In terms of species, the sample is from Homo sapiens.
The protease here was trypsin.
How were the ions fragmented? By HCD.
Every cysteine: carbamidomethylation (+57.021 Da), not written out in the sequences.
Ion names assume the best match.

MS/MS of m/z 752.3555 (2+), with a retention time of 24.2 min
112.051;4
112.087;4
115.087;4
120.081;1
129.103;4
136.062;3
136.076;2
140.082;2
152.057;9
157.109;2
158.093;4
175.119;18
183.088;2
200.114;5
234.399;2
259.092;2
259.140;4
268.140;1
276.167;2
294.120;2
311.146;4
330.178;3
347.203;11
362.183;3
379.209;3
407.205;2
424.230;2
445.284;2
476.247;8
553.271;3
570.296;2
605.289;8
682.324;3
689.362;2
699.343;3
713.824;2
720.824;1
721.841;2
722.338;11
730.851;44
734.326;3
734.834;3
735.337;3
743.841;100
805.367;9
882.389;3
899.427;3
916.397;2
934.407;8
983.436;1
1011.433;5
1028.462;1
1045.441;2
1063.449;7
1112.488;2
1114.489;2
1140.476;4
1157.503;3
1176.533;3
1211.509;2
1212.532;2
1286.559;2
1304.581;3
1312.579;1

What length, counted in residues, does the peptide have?
Peptide length = 12 residues.

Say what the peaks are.
175.119 y_1 | 276.167 y_2 | 347.203 y_3 | 476.247 y_4 | 605.289 y_5 | 734.326 y_6 | 805.367 y_7 | 934.407 y_8 | 1063.449 y_9 | 1176.533 y_10 | 1304.581 y_11 | 200.114 b_1 | 570.296 b_4 | 699.343 b_5 | 899.427 b_7 | 1028.462 b_8 | 1157.503 b_9 | 157.109 y_1-H2O | 158.093 y_1-NH3 | 259.140 y_2-NH3 | 330.178 y_3-NH3 | 916.397 y_8-H2O | 1045.441 y_9-H2O | 311.146 b_2-NH3 | 424.230 b_3-NH3 | 553.271 b_4-NH3 | 682.324 b_5-NH3 | 882.389 b_7-NH3 | 1011.433 b_8-NH3 | 1140.476 b_9-NH3 | 1211.509 b_10-NH3 | 1312.579 b_11-NH3 | 743.841 parent-NH3^2 | 259.092 internal EE | 112.087 imm. R-NH3

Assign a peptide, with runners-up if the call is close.
#1 [+43.0058]-RQLEEAEEEATR, 99%

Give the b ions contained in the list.
b1, b4, b5, b7, b8 and b9.

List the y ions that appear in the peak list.
y1, y2, y3, y4, y5, y6, y7, y8, y9, y10 and y11.